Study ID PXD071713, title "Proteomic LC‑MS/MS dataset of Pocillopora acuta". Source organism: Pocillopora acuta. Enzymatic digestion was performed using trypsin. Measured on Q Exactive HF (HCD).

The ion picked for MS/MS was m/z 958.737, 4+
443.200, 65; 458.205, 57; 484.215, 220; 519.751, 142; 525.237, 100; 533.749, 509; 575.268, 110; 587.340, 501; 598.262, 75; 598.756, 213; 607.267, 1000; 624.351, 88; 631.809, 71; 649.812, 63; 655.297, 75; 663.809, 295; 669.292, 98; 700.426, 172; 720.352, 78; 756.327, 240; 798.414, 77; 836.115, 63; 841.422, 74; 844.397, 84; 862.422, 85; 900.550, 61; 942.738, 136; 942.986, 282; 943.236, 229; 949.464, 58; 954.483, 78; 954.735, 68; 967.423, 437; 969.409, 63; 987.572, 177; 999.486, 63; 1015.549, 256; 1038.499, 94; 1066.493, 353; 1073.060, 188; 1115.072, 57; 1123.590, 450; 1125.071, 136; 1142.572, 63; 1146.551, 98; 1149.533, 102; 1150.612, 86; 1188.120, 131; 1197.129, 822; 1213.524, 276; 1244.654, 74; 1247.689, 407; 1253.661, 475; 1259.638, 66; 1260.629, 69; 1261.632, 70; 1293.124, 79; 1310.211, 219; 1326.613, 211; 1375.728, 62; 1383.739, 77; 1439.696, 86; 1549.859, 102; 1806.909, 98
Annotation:
* 587.340 = y5
* 700.426 = y6
* 900.550 = y8
* 987.572 = y9
* 1247.689 = y11
* 624.351 = y11++
* 1549.859 = y14
* 1015.549 = y19++
* 1073.060 = y20++
* 1123.590 = y21++
* 1197.129 = y22++
* 798.414 = y22+++
* 1253.661 = y23++
* 836.115 = y23+++
* 1310.211 = y24++
* 1383.739 = y25++
* 443.200 = b4
* 669.292 = b6
* 756.327 = b7
* 967.423 = b9
* 484.215 = b9++
* 1066.493 = b10
* 533.749 = b10++
* 1213.524 = b11
* 607.267 = b11++
* 1326.613 = b12
* 663.809 = b12++
* 1439.696 = b13
* 720.352 = b13++
* 1293.124 = b24++
* 862.422 = b24+++
* 1115.072 = y21-NH3++
* 1188.120 = y22-H2O++
* 1244.654 = y23-H2O++
* 525.237 = b10-NH3++
* 1149.533 = b11-CH4SO
* 598.262 = b11-H2O++
* 598.756 = b11-NH3++
* 655.297 = b12-NH3++
* 1038.499 = a10
* 942.738 = parent-CH4SO++++
* 954.483 = parent-NH3++++
* 458.205 = PNVM(ox) internal
* 942.986 = parent-CH4SO++++ iso1
* 943.236 = parent-CH4SO++++ iso2
* 954.735 = parent-NH3++++ iso1
Possible sequences: {"NGDRPESPNVM(ox)IIFTDGGTHKSSKPYSTVLPTLEK": 0.99}
Matched intensity: 87% | Source protein: VWFA domain-containing protein (PMEA_00009234, A0AAU9WQ06) | Position in protein: 122-156